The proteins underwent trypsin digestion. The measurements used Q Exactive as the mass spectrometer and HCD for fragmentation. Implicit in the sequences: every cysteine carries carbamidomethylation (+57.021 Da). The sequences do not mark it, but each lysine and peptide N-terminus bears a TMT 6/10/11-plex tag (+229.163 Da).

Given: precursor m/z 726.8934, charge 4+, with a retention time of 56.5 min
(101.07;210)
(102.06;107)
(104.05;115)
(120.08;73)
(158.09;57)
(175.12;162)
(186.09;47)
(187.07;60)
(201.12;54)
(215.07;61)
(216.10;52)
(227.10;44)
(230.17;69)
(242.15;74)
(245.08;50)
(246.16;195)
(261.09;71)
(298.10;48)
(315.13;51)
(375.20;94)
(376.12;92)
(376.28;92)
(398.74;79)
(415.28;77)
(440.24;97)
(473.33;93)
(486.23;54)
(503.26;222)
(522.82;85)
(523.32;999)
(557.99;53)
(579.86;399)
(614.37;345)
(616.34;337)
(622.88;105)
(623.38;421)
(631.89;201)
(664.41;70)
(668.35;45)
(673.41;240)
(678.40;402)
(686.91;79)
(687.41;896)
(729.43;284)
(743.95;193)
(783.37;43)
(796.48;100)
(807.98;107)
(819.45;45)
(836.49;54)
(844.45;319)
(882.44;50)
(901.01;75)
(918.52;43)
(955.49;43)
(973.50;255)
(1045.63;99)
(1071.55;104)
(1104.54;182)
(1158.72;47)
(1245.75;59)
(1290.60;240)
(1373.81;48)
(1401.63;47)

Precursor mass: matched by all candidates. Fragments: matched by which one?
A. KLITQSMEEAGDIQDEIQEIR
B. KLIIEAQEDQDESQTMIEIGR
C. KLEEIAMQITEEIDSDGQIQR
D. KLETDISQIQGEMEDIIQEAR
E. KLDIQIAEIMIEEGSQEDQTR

The answer is D, KLETDISQIQGEMEDIIQEAR. In terms of matched b and y ions, the counts are 1 for A, 2 for B, 2 for C, 23 for D and 1 for E.

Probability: 0.99
Fragment assignments: 101.07 immonium Q, 102.06 immonium E, 104.05 immonium M, 158.09 y1-NH3+, 175.12 y1+, 186.09 internal QG, 187.07 internal GE, 201.12 internal IS, 216.10 internal SQ, 230.17 intact tag, 242.15 internal QI, 245.08 internal ED, 246.16 y2+, 261.09 internal EM, 315.13 internal QGE, 375.20 y3+, 376.12 internal MED, 415.28 b3++, 486.23 y4-NH3+, 503.26 y4+, 523.32 b5++, 579.86 b6++, 614.37 b7-H2O++, 616.34 y5+, 623.38 b7++, 678.40 b8-H2O++, 687.41 b8++, 729.43 y6+, 743.95 b9++, 807.98 b10++, 836.49 b11++, 844.45 y7+, 901.01 b12++, 955.49 y8-H2O+, 973.50 y8+, 1045.63 b5+, 1104.54 y9+, 1158.72 b6+, 1245.75 b7+, 1290.60 y11+, 1373.81 b8+, 1401.63 y12-NH3+
Further peaks fit a co-eluting peptide: LQQELDDLLVDLDHQR, charge 3, m/z 727.06; its peaks: 440.24 y3+, 668.35 y5+, 882.44 y7+, 1071.55 b7+